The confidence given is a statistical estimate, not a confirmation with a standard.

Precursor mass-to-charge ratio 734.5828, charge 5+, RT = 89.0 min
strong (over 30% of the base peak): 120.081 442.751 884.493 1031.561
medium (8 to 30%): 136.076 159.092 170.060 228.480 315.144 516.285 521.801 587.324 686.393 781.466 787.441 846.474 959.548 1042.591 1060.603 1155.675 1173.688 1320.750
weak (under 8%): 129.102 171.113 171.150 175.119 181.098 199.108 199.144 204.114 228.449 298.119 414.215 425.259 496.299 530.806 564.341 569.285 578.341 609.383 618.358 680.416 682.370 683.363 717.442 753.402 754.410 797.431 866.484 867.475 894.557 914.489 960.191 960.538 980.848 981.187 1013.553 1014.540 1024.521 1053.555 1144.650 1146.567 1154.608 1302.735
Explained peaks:
159.092  imm W
781.466  y7
315.144  b2
981.187  y26^3+ isotope
298.119  b2-NH3
175.119  y1
894.557  y8
680.416  y6
496.299  y4
609.383  y5
980.848  y26^3+
1154.608  y20^2+
425.259  y3
1014.540  y27^3+
414.215  b3
Match: WQVVDTPGILDHPLEDRNTIEM[Oxidation]QAITALAHLR
Reliability: probable, 90%
Modifications: oxidation on M22; Calculated mass: 3667.8781 Da; Error: -0.1 ppm; Bond coverage: 12 of 31; From protein: GTP-binding protein 4 (GTPBP4, Q9BZE4); Location: 217-248; Species: Homo sapiens
Probably co-isolated: KSVVGFVELTIFPTVANLNR, 3+, precursor 735.42. Ions: y4 516.285, y5 587.324, b6 618.358, y6 686.393, y7 787.441, b8 846.474, y8 884.493, y9 1031.561, b10 1060.603, y10 1144.650, b11 1173.688, b12 1320.750

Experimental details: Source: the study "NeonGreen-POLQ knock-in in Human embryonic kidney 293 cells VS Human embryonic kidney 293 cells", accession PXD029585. Sample from Homo sapiens. Sample details: strain: HEK-293T; material: nuclear extract; extract: mNeonGreen-Trap immunoprecipitation. The enzyme used for digestion was trypsin. Fragmentation: HCD; instrument: Orbitrap Exploris 480.